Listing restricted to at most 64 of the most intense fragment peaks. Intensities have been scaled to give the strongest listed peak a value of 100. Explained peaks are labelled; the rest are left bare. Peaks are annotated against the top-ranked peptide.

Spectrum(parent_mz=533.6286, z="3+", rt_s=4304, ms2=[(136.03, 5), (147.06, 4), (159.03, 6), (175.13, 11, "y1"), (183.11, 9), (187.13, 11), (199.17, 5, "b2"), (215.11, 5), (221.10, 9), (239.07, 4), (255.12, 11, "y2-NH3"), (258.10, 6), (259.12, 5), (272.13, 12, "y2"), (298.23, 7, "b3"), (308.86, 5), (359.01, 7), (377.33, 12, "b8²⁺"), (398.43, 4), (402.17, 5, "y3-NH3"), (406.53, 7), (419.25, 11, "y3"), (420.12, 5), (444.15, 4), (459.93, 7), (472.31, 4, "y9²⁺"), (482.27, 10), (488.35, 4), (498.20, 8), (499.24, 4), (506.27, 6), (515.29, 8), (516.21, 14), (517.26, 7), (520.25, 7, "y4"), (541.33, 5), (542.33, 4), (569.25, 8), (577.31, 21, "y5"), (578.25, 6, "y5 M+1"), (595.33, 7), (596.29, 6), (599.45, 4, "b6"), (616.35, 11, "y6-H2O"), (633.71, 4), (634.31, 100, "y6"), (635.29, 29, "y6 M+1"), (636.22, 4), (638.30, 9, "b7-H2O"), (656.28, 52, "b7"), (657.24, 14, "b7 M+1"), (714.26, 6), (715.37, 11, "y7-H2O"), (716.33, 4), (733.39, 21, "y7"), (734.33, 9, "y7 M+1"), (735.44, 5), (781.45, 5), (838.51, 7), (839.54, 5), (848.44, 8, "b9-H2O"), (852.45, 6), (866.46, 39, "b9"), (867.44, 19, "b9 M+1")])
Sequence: TPVPFGGPLVGGTFPR
How sure: confident, 99%
Could also be: n/a
Modified residues: none
Chemical formula: C76H115N19O19
Calculated monoisotopic mass: 1597.8617 Da
Explained intensity: 64%
Backbone bonds with an ion: 12 of 15
Protein: Myozenin-3 (MYOZ3, Q8TDC0)
Protein's organism: Homo sapiens
Residues the ladder does not order: T1-P2, P4-G6

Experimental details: The sample was taken from Homo sapiens. Cryosections lysed in SDS buffer with sonication, reduced (TCEP), alkylated (IAA), S-Trap trypsin digestion; nano-LC C18 120 min gradient, DIA acquisition on Orbitrap with iRT standards; MaxQuant library-based LFQ. Experimental condition: material: skeletal muscle biopsy; clinical group: healthy (no neuromuscular disorder); extract: whole tissue protein lysate, tryptic digest. Peptides were produced with trypsin as the protease. Recorded with HCD fragmentation (instrument: Orbitrap Fusion Lumos). Fragment m/z values are accurate only to about 0.5.